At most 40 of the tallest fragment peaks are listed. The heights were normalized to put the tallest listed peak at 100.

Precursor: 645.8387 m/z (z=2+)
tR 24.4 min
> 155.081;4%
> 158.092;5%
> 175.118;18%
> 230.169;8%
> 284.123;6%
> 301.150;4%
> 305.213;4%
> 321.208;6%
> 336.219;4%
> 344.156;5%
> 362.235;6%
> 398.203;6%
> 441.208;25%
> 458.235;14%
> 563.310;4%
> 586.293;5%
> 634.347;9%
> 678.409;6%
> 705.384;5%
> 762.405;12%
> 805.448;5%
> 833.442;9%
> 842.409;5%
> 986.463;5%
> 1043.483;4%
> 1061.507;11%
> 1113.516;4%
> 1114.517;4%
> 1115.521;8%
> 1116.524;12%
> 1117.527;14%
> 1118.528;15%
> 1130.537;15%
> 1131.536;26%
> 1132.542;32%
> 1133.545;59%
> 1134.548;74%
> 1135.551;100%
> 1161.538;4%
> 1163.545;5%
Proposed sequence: [TMTpro]-GSGGAAGAPGER
Match confidence: very high
Also possible: n/a
PTMs: a TMTpro tag on the N-terminus
Formula: C46[13C]7H88N16[15N]2O19
Calculated monoisotopic mass: 1289.6649 Da
Mass error: -1.6 ppm
Matched intensity: 24%
Cleavages seen: 8 of 11
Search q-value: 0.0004
Order not shown by the fragments: P9-E11
What each peak is:
> 155.081;4% <unknown>
> 158.092;5% <y1-NH3>
> 175.118;18% <y1>
> 230.169;8% <unknown>
> 284.123;6% <int(PGE)>
> 301.150;4% <unknown>
> 305.213;4% <cleaved tag>
> 321.208;6% <unknown>
> 336.219;4% <unknown>
> 344.156;5% <y3-NH3>
> 362.235;6% <b1>
> 398.203;6% <unknown>
> 441.208;25% <y4-NH3>
> 458.235;14% <y4>
> 563.310;4% <b4>
> 586.293;5% <y6>
> 634.347;9% <b5>
> 678.409;6% <unknown>
> 705.384;5% <b6>
> 762.405;12% <b7>
> 805.448;5% <a8>
> 833.442;9% <b8>
> 842.409;5% <y10>
> 986.463;5% <unknown>
> 1043.483;4% <unknown>
> 1061.507;11% <unknown>
> 1113.516;4% <unknown>
> 1114.517;4% <unknown>
> 1115.521;8% <unknown>
> 1116.524;12% <unknown>
> 1117.527;14% <unknown>
> 1118.528;15% <unknown>
> 1130.537;15% <unknown>
> 1131.536;26% <unknown>
> 1132.542;32% <unknown>
> 1133.545;59% <unknown>
> 1134.548;74% <unknown>
> 1135.551;100% <unknown>
> 1161.538;4% <unknown>
> 1163.545;5% <unknown>

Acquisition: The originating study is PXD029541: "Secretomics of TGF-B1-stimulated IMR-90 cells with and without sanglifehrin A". The biological material was derived from Homo sapiens. Conditions of this sample: strain: IMR-90; material: lung fibroblast culture supernatant (secretome); method: TMT multiplexed, Orbitrap Fusion Lumos; extract: tryptic peptides. Protein cleavage by trypsin.